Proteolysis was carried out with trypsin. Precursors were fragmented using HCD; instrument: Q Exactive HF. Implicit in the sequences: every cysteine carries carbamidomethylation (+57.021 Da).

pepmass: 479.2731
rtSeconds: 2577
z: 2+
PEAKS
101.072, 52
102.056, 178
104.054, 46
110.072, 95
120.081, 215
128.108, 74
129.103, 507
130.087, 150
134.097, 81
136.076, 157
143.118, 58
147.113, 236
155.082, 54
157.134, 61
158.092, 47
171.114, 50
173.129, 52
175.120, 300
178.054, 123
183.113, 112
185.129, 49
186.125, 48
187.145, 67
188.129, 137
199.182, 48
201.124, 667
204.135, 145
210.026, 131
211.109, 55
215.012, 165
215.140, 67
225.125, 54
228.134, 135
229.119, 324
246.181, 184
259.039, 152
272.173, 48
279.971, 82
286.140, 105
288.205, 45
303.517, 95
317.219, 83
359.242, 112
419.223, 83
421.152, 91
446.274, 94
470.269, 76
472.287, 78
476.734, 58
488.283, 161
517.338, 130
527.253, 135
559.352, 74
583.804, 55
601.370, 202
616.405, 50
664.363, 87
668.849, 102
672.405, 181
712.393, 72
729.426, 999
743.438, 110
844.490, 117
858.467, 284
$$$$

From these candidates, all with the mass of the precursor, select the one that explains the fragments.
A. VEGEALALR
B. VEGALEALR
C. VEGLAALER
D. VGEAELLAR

(B)
b and y ions matched to peaks: 8 for A, 10 for B, 8 for C and 7 for D.

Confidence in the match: secure
Peaks accounted for: E immonium at 102.056, AL-CO internal at 157.134, y1-NH3 at 158.092, y1 at 175.120, AL internal at 185.129, a2 at 201.124, b2-H2O at 211.109, b2 at 229.119, b3 at 286.140, y2 at 288.205, y3 at 359.242, y4 at 488.283, y5 at 601.370, y6 at 672.405, y7-NH3 at 712.393, y7 at 729.426, y8 at 858.467